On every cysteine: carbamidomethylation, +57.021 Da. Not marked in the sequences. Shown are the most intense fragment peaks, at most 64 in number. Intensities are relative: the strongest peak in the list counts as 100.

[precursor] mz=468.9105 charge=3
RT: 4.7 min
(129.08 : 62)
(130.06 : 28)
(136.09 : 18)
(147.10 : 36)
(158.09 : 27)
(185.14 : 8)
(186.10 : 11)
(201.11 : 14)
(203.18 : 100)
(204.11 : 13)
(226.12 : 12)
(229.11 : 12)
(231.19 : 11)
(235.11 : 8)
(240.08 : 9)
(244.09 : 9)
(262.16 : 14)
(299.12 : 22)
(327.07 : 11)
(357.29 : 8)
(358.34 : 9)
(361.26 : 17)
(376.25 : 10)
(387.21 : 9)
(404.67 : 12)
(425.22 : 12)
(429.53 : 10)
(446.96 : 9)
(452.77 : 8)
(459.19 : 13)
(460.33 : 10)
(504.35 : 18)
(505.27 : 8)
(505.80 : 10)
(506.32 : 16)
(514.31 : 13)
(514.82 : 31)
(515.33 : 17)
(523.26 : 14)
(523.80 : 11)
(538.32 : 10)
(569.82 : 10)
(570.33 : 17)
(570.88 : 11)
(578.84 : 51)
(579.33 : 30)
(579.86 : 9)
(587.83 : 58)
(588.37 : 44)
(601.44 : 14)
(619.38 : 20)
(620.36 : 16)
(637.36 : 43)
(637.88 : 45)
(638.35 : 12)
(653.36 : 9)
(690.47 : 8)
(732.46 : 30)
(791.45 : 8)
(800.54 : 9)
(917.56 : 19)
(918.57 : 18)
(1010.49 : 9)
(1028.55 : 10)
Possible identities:
  MVEQGKIDKNDK - near certain
Modified residues: none
Theoretical neutral mass: 1403.7079 Da
Share of listed intensity explained: 45%
Source protein: Threonine synthase (Nmar_1549, A9A4Z1)
Residues: 355-366
Taxon: Nitrosopumilus maritimus
Order not shown by the fragments: G5-K6
Ions assigned:
- y1, 147.10
- y2, 262.16
- y3, 376.25
- y4, 504.35
- y5, 619.38
- y6, 732.46
- y8, 917.56
- y9^2, 523.26
- y10^2, 587.83
- y11^2, 637.36
- b2, 231.19
- b9^2, 515.33
- y1-H2O, 129.08
- y9-NH3, 1028.55
- y10-H2O^2, 578.84
- b9-H2O^2, 506.32
- a2, 203.18
- y4 M+1, 505.27

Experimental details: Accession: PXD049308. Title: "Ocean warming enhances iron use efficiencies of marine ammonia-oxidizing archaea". Derived from Nitrosopumilus maritimus SCM1. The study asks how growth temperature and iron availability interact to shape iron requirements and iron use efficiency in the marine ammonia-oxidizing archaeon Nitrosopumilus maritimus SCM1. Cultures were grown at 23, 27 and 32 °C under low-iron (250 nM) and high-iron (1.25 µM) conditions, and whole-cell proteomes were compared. Recorded for this sample: strain: SCM1; material: whole cells; medium: trace metal clean medium with 1 mM ammonia. Digestion of the proteins employed trypsin. The mass spectrometer used for acquisition was Orbitrap Fusion. MS2 resolution: low (0.5 m/z tolerance).